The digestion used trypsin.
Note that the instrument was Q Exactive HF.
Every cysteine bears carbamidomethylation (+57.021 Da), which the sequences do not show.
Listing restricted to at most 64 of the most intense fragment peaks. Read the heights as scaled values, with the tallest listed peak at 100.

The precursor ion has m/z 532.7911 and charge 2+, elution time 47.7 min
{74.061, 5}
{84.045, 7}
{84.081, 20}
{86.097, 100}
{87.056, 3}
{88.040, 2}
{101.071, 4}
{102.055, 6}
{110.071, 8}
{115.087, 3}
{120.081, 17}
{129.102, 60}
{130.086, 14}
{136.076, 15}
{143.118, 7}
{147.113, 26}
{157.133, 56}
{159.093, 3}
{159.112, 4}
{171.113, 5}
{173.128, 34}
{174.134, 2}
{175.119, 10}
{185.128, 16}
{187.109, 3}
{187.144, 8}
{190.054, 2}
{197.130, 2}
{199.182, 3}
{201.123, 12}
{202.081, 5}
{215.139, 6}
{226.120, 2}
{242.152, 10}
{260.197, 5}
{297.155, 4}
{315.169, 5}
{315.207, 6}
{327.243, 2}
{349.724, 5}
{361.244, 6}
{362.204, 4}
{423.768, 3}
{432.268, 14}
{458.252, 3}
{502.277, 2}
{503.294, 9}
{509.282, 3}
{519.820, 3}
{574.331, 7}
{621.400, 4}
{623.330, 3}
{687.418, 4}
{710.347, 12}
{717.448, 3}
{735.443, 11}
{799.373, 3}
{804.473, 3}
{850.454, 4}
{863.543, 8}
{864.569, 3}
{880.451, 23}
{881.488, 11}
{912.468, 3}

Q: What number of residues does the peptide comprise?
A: It contains 10 residues.

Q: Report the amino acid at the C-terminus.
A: Lysine, symbol K.

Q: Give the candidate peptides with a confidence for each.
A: AIGLSNFNTK
Confidence: 0.99

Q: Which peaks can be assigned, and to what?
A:
immonium L/I: 86.10
y1-H2O: 129.10
a2: 157.13
internal-LS-CO: 173.13
y1: 147.11
y8: 880.45
immonium K-NH3: 84.08
immonium F: 120.08
b2: 185.13
y1-NH3: 130.09
internal-LS: 201.12
y6: 710.35
b3: 242.15
internal-IG-CO: 143.12
internal-SN: 202.08
immonium T: 74.06
internal-IG: 171.11
y3: 362.20
immonium N: 87.06
internal-LS-CO 13C: 174.13

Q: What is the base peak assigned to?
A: m/z 86.097 is due to immonium L/I, that is, the immonium ion of leucine or isoleucine.